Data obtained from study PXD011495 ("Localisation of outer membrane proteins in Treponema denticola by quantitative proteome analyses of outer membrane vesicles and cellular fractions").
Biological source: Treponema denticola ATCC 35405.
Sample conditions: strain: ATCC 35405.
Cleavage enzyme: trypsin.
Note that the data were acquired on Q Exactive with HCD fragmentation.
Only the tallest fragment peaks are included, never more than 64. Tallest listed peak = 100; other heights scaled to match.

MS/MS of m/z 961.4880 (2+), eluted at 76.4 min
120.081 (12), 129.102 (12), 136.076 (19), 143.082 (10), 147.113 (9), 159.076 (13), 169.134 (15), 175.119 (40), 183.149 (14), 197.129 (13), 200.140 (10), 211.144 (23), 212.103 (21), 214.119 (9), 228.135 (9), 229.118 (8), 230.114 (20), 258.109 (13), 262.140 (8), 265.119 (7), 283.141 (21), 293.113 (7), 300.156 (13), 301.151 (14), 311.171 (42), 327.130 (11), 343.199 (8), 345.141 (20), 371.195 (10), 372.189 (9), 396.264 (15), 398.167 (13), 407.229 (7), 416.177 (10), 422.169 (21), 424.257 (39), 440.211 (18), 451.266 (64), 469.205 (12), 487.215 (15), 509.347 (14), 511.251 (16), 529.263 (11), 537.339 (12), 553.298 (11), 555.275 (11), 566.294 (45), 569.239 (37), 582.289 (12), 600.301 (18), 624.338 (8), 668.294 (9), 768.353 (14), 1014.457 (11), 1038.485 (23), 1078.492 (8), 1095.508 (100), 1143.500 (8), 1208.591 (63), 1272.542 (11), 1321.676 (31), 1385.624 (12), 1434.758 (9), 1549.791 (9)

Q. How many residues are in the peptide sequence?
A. 17 residues.

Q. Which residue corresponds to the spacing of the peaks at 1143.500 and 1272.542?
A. gap=129.042; residue=glutamate (E); residue mass=129.043

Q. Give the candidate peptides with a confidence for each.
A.
1. IPVNIIEEGSTTVFC[Carbamidomethyl]DK (near certain)

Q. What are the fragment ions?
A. 120.08 = imm F, 129.10 = y1-H2O+, 147.11 = y1+, 183.15 = a2+, 211.14 = b2+, 262.14 = y2+, 407.23 = b4-NH3+, 422.17 = y3+, 424.26 = b4+, 509.35 = a5+, 537.34 = b5+, 569.24 = y4+, 1014.46 = y9+, 1143.50 = y10+, 1272.54 = y11+, 1385.62 = y12+
Likely interfering peptide: AASAADLLIGGNVSDDYIR (2+), giving 143.08 = b2+, 175.12 = y1+, 230.11 = b3+, 301.15 = b4+, 372.19 = b5+, 451.27 = y3+, 487.22 = b6+, 566.29 = y4+, 600.30 = b7+, 768.35 = y6+, 1038.49 = y9+, 1095.51 = y10+, 1208.59 = y11+, 1321.68 = y12+, 1434.76 = y13+, 1549.79 = y14+